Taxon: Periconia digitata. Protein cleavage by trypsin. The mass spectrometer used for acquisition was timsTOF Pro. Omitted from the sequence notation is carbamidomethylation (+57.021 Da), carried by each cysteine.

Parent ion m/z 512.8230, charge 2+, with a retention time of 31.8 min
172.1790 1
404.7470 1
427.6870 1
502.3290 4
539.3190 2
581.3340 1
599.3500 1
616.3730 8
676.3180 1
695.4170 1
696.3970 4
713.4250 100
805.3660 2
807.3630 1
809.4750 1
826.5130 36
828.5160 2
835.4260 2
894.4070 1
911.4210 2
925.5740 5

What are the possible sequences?
VVLPNLTLR
Match confidence: very high
Also possible: none

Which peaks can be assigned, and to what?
{"502.3290": "y4", "616.3730": "y5", "713.4250": "y6", "826.5130": "y7", "925.5740": "y8", "599.3500": "y5-NH3", "695.4170": "y6-H2O", "696.3970": "y6-NH3", "809.4750": "y7-NH3", "404.7470": "y7-H2O++"}

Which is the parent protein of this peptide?
Importin N-terminal domain-containing protein (PDIGIT_LOCUS7020, A0A9W4UCS2), residues 341 to 349.

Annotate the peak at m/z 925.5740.
Ion: y8. m/z: 925.5740. Corresponds to the last 8 residues (VLPNLTLR), charge 1+.